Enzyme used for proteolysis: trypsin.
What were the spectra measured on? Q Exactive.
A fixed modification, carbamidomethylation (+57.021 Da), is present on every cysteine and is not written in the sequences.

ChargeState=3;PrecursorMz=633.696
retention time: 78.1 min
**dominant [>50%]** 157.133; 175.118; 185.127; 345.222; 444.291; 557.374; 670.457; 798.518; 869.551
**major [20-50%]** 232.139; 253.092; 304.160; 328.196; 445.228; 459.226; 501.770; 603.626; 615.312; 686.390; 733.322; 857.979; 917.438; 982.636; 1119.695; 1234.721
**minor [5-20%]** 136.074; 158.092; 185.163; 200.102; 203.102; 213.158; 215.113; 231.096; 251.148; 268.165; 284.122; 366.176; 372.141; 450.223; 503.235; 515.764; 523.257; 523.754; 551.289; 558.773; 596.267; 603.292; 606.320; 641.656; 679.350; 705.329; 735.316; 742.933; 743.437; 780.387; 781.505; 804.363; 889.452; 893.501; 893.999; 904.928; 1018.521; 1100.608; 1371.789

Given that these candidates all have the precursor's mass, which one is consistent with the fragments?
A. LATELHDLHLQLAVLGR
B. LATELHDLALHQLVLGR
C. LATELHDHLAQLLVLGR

Answer C: LATELHDHLAQLLVLGR. b and y ions matched to peaks: 15 for A, 14 for B and 23 for C.

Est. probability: 99%
Assigned peaks: a(2)+ (157.133); y(1)-NH3+ (158.092); y(1)+ (175.118); b(2)+ (185.127); internal LV-CO (185.163); internal AQ (200.102); internal TE-CO (203.102); internal LV (213.158); y(2)-NH3+ (215.113); internal TE (231.096); y(2)+ (232.139); internal LH (251.148); internal HD (253.092); b(3)-H2O+ (268.165); y(3)-NH3+ (328.196); y(3)+ (345.222); internal LHD (366.176); y(4)+ (444.291); b(8)-H2O++ (450.223); b(8)++ (459.226); internal LHDH (503.235); b(9)++ (515.764); b(10)++ (551.289); y(5)+ (557.374); b(11)++ (615.312); y(6)+ (670.457); y(12)++ (686.390); y(13)++ (742.933); y(13)++ 13C (743.437); b(7)+ (780.387); y(7)+ (798.518); y(15)++ (857.979); y(8)+ (869.551); a(8)+ (889.452); y(16)++ (893.501); y(16)++ 13C (893.999); b(8)+ (917.438); y(9)+ (982.636); y(10)+ (1119.695); y(11)+ (1234.721); y(12)+ (1371.789)